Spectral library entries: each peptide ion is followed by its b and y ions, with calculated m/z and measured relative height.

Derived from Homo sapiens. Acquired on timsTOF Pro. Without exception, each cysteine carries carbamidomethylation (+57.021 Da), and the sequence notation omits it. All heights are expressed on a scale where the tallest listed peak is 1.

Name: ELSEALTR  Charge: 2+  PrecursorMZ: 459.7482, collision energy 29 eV
789.446 : 0.22 "y7"
676.362 : 1.00 "y6"
643.330 : 0.15 "b6"
589.330 : 0.26 "y5"
460.288 : 0.25 "y4"
389.251 : 0.28 "y3"
330.166 : 0.34 "b3"
276.167 : 0.20 "y2"

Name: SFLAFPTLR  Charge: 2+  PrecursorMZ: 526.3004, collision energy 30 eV
817.493 : 0.75 "y7"
704.409 : 1.00 "y6"
633.372 : 0.39 "y5"
486.303 : 0.38 "y4"
389.251 : 0.44 "y3"
348.192 : 0.72 "b3"

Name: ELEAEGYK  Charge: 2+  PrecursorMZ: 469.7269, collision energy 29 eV
809.404 : 0.82 "y7"
696.320 : 0.84 "y6"
567.277 : 1.00 "y5"
496.240 : 0.83 "y4"
443.214 : 0.69 "b4"
367.198 : 0.74 "y3"
310.176 : 0.99 "y2"

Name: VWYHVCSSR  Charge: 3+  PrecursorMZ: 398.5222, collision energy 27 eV
908.404 : 0.34 "y7"
745.341 : 0.64 "y6"
685.346 : 0.42 "b5"
608.282 : 0.72 "y5"
509.214 : 1.00 "y4"
373.174 : 0.87 "y6²⁺"
349.183 : 0.72 "y3"
262.151 : 0.71 "y2"

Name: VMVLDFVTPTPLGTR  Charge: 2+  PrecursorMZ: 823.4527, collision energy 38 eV
1415.789 : 0.21 "y13"
1370.739 : 0.34 "b13"
1316.721 : 0.35 "y12"
1203.637 : 0.22 "y11"
1200.633 : 0.30 "b11"
1103.581 : 0.22 "b10"
1088.610 : 0.56 "y10"
941.541 : 0.78 "y9"
905.480 : 0.34 "b8"
842.473 : 1.00 "y8"
804.432 : 0.34 "b7"
741.425 : 0.55 "y7"
705.364 : 0.67 "b6"
644.373 : 0.56 "y6"
558.296 : 0.30 "b5"
543.325 : 0.04 "y5"
443.269 : 0.42 "b4"
333.188 : 0.61 "y3"
330.185 : 0.80 "b3"
231.116 : 0.48 "b2"

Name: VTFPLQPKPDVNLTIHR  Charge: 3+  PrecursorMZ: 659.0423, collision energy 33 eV
1417.791 : 0.19 "y12"
1289.732 : 0.50 "y11"
1064.585 : 0.40 "y9"
938.526 : 0.58 "y16²⁺"
888.002 : 0.33 "y15²⁺"
852.505 : 0.33 "y7"
832.475 : 0.37 "b15²⁺"
814.468 : 1.00 "y14²⁺"
765.941 : 0.27 "y13²⁺"
753.437 : 0.28 "y6"
709.399 : 0.68 "y12²⁺"
639.394 : 0.61 "y5"
532.796 : 0.45 "y9²⁺"
526.310 : 0.33 "y4"
425.262 : 0.37 "y3"
312.178 : 0.33 "y2"

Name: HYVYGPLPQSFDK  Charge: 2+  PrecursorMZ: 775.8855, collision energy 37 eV
1413.705 : 0.20 "y12"
1289.631 : 0.35 "b11"
1250.642 : 0.27 "y11"
1151.573 : 0.19 "y10"
1055.531 : 0.10 "b9"
988.510 : 0.27 "y9"
931.488 : 0.52 "y8"
927.472 : 0.28 "b8"
834.436 : 0.20 "y7"
830.420 : 0.52 "b7"
721.352 : 0.38 "y6"
624.299 : 0.19 "y5"
620.283 : 0.32 "b5"
563.261 : 0.40 "b4"
496.240 : 0.64 "y4"
409.208 : 0.16 "y3"
400.198 : 0.22 "b3"
301.130 : 1.00 "b2"
262.140 : 0.30 "y2"

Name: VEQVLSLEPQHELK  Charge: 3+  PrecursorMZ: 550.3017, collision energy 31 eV
1292.721 : 0.26 "y11"
1193.652 : 0.35 "y10"
1080.568 : 0.87 "y9"
995.541 : 0.06 "b9"
993.536 : 0.29 "y8"
880.452 : 0.28 "y7"
769.445 : 0.56 "b7"
751.410 : 0.74 "y6"
710.893 : 0.65 "y12²⁺"
654.357 : 0.30 "y5"
646.864 : 0.47 "y11²⁺"
597.330 : 0.65 "y10²⁺"
569.329 : 0.69 "b5"
526.298 : 1.00 "y4"
456.245 : 0.71 "b4"
440.730 : 0.70 "y7²⁺"
389.239 : 0.67 "y3"
376.208 : 0.51 "y6²⁺"
357.177 : 0.58 "b3"

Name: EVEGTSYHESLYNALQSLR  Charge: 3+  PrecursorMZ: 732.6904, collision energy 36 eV
1293.680 : 1.00 "y11"
1164.637 : 0.30 "y10"
1119.459 : 0.12 "b10"
1077.605 : 0.37 "y9"
1034.011 : 0.37 "y18²⁺"
984.477 : 0.47 "y17²⁺"
964.521 : 0.35 "y8"
919.955 : 0.87 "y16²⁺"
903.384 : 0.40 "b8"
847.389 : 0.32 "b15²⁺"
801.458 : 0.66 "y7"
715.873 : 0.67 "y12²⁺"
698.307 : 0.51 "b12²⁺"
687.415 : 0.44 "y6"
616.378 : 0.55 "y5"
503.294 : 0.62 "y4"
452.196 : 0.68 "b8²⁺"
375.235 : 0.43 "y3"

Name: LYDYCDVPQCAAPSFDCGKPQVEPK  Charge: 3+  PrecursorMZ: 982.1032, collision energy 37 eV
1488.715 : 0.24 "y13"
1334.578 : 0.31 "y23²⁺"
1195.532 : 0.43 "y21²⁺"
1008.469 : 1.00 "y18²⁺"
929.371 : 0.51 "b7"
830.303 : 0.68 "b6"
780.380 : 0.30 "y14²⁺"
744.861 : 0.33 "y13²⁺"
715.276 : 0.33 "b5"
555.245 : 0.44 "b4"
392.182 : 0.40 "b3"
373.208 : 0.29 "y3"